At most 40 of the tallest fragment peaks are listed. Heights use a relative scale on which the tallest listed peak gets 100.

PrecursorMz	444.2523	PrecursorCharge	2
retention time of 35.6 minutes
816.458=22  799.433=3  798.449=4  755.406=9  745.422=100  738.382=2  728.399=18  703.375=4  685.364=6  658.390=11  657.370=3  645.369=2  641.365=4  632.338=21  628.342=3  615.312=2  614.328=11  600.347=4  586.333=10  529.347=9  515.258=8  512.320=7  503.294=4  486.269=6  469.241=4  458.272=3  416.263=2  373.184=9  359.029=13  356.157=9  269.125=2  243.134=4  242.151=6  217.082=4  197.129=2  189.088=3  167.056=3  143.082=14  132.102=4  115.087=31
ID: AASERLQL (prob. 0.99)
PTMs: none; Bonds covered: 7 of 7; Protein match: RNA-binding protein 27 (RBM27, Q9P2N5); Location: 438-445; Taxon: Homo sapiens; Neutral mass: 886.490 Da
What each peak is:
115.087 a2+
132.102 y1+
143.082 b2+
189.088 internal SE-CO
217.082 internal SE
242.151 y2-H2O+
243.134 y2-NH3+
373.184 internal SER
486.269 internal SERL
512.320 y4-NH3+
515.258 b5+
529.347 y4+
600.347 a6+
628.342 b6+
641.365 y5-NH3+
658.390 y5+
728.399 y6-NH3+
745.422 y6+
798.449 y7-H2O+
799.433 y7-NH3+
816.458 y7+

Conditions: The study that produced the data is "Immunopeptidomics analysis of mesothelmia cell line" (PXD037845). The sample was sourced from Homo sapiens. Cryomilled cells lysed in IGEPAL buffer; HLA-I complexes captured with W6/32 antibody, eluted with 10% acetic acid, RP-HPLC fractionated into 48 fractions concatenated to 10; nanoLC C18 Orbitrap Fusion DDA, HCD, no enzyme. Sample preparation did not include digestion with a protease. The instrument was Orbitrap Fusion.